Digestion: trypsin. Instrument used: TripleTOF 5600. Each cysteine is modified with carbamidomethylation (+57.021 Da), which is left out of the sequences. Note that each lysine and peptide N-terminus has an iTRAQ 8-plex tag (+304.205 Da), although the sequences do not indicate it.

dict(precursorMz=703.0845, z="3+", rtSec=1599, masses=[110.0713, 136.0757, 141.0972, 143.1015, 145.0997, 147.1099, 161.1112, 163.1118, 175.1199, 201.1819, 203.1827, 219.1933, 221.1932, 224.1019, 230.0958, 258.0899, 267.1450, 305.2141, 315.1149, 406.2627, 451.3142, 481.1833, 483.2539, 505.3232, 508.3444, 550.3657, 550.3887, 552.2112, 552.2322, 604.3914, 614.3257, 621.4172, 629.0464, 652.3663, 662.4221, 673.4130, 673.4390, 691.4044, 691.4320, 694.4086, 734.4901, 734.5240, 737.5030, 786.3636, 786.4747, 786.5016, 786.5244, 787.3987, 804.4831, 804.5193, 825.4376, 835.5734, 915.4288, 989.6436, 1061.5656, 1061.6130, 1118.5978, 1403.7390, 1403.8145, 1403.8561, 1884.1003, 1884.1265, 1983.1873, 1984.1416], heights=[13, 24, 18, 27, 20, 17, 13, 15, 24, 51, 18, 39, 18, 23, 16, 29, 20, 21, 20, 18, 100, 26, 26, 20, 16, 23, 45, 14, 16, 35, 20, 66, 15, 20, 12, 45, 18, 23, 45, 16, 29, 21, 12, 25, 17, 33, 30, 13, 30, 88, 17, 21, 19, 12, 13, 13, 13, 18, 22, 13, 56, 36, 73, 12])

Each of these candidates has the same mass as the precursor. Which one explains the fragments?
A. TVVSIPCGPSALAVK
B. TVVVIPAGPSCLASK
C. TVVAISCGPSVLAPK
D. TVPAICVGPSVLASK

Candidate A: TVVSIPCGPSALAVK.

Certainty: 0.99
Peak annotations: 451.3142 (y1); 550.3887 (y2); 621.4172 (y3); 989.6436 (y7); 652.3663 (y10^2+); 406.2627 (b1); 505.3232 (b2); 604.3914 (b3); 691.4320 (b4); 804.5193 (b5); 1061.6130 (b7); 1118.5978 (b8); 673.4130 (b4-18); 786.5016 (b5-18); 305.2141 (intact tag)